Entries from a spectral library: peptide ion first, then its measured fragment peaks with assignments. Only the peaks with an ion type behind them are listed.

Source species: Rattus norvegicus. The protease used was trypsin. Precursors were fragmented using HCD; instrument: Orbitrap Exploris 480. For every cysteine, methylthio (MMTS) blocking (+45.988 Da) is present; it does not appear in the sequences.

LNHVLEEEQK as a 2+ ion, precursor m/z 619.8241
> 110.0713  42 (H immonium)
> 129.1021  26 (y1-18)
> 130.0866  12 (y1-17)
> 147.1129  23 (y1)
> 209.1396  10 (internal HV-28)
> 211.1074  7 (b2-17)
> 228.1338  8 (b2)
> 237.1349  19 (internal HV)
> 252.1098  9 (internal NH)
> 257.1589  11 (y2-18)
> 258.1433  19 (y2-17)
> 275.1717  25 (y2)
> 347.1826  13 (b3-18)
> 348.1654  17 (b3-17)
> 351.1758  7 (internal NHV)
> 365.1930  67 (b3)
> 386.2034  8 (y3-18)
> 404.2117  6 (y3)
> 436.2680  9 (a4)
> 447.2343  10 (b4-17)
> 464.2617  31 (b4)
> 506.2585  100 (y8^2)
> 533.2576  12 (y4)
> 554.7665  11 (y9-17^2)
> 563.2797  34 (y9^2)
> 577.3474  12 (b5)
> 610.8172  11 (parent-18^2)
> 611.3096  50 (parent-17^2)
> 662.2961  20 (y5)
> 706.3860  10 (b6)
> 775.3819  94 (y6)
> 835.4302  11 (b7)
> 874.4494  66 (y7)
> 964.4753  13 (b8)
> 1011.5107  27 (y8)
Reliability: firm

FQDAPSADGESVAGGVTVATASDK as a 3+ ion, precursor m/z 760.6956
> 120.0810  24 (F immonium)
> 129.1020  8 (y1-18)
> 147.1129  9 (y1)
> 173.1286  15 (internal VT-28)
> 201.1231  12 (internal VT)
> 276.1327  20 (b2)
> 391.1609  17 (b3)
> 420.2090  12 (y4)
> 445.1781  9 (b4-17)
> 462.1982  33 (b4)
> 521.2587  18 (y5)
> 592.2923  31 (y6)
> 691.3651  20 (y7)
> 717.3218  14 (b7)
> 792.4084  57 (y8)
> 832.3416  12 (b8)
> 891.4861  10 (y9)
> 948.5013  25 (y10)
> 1005.5201  100 (y11)
> 1018.4158  14 (b10)
> 1076.5597  71 (y12)
> 1087.4374  37 (b11-18)
> 1105.4359  20 (b11)
Reliability: firm

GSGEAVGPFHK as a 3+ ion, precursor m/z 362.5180
> 110.0713  100 (H immonium)
> 117.0659  50 (a2)
> 120.0808  88 (F immonium)
> 127.0864  19 (internal GP-28)
> 129.1022  67 (y1-18)
> 130.0865  31 (y1-17)
> 145.0609  37 (b2)
> 147.1129  56 (y1)
> 155.0816  18 (internal GP)
> 159.0756  29 (internal GE-28)
> 187.0710  57 (internal GE)
> 258.1086  39 (internal GEA)
> 264.6480  13 (y4^2)
> 284.1733  20 (y2)
> 293.1607  17 (y5^2)
> 384.1468  14 (b5-18)
> 471.2418  11 (y9^2)
> 528.2955  20 (y4)
> 585.3156  99 (y5)
> 684.3812  29 (y6)
> 755.4197  24 (y7)
Reliability: firm

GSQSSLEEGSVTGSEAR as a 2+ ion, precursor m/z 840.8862
> 175.1186  11 (y1)
> 216.0977  9 (internal SQ)
> 246.1559  13 (y2)
> 255.1089  11 (b3-18)
> 273.1195  12 (b3)
> 360.1519  11 (b4)
> 429.1707  11 (b5-18)
> 519.2525  28 (y5)
> 542.2568  17 (b6-18)
> 620.2994  47 (y6)
> 671.2988  10 (b7-18)
> 719.3679  21 (y7)
> 806.3986  22 (y8)
> 863.4206  87 (y9)
> 992.4637  81 (y10)
> 1103.4961  10 (y11-18)
> 1121.5068  100 (y11)
> 1234.5912  50 (y12)
> 1321.6206  40 (y13)
> 1408.6575  37 (y14)
Reliability: firm